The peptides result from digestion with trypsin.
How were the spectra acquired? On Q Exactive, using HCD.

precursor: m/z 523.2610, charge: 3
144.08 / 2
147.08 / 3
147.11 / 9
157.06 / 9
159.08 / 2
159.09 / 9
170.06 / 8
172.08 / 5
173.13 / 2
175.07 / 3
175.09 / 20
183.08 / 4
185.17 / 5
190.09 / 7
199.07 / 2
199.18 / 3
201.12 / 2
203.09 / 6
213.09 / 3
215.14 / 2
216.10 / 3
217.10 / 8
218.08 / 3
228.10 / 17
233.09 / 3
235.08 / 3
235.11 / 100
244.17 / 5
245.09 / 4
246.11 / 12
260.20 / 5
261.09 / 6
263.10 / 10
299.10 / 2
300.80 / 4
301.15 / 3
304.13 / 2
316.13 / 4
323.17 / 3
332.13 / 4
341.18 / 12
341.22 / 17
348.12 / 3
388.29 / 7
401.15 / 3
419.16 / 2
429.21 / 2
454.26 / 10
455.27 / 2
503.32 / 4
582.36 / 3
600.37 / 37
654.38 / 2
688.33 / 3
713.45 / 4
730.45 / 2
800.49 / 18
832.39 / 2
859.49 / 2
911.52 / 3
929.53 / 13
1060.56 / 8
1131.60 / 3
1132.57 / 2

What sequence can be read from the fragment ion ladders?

Precursor: m/z 523.2610; charge: 3+; neutral mass: 1566.761 Da.

Starting from water plus a proton (19.018), the y series reads from the C-terminus:
y1 147.11: +128.09 = K
y2 260.20: +113.09 = L/I
y3 388.29: +128.09 = K
y4 503.32: +115.03 = D
y5 600.37: +97.05 = P
y6 713.45: +113.08 = L/I
y7 800.49: +87.04 = S
y8 929.53: +129.04 = E
y9 1060.56: +131.03 = M
y10 1131.60: +71.04 = A
The gap from the last y ion to the whole peptide (MH+) is 436.17, which corresponds to an unassigned stretch

Reading, N- to C-terminus: <436.17>AMESLPDKLK (unresolved stretches are given as masses). Leu and Ile weigh the same, so both are written L.

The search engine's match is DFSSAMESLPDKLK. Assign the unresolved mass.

436.17: DFSS, 436.159 by calculation
The peptide's calculated mass is 1566.760 Da.

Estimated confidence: secure
Peak assignments: {"235.11": "a2", "600.37": "y5", "800.49": "y7", "228.10": "int SSA-H2O", "929.53": "y8", "341.18": "int PDK", "246.11": "int SSA", "263.10": "b2", "157.06": "int SS-H2O", "147.11": "y1", "1060.56": "y9", "388.29": "y3", "261.09": "int ME", "203.09": "int AM", "260.20": "y2", "713.45": "y6", "503.32": "y4", "332.13": "b3-H2O", "245.09": "b2-H2O", "911.52": "y8-H2O", "175.07": "int SS", "147.08": "int SS-CO", "1131.60": "y10", "213.09": "int PD", "348.12": "int MES", "582.36": "y5-H2O", "233.09": "int ME-CO", "159.08": "int SA", "173.13": "int SL-CO", "419.16": "b4-H2O", "201.12": "int SL"}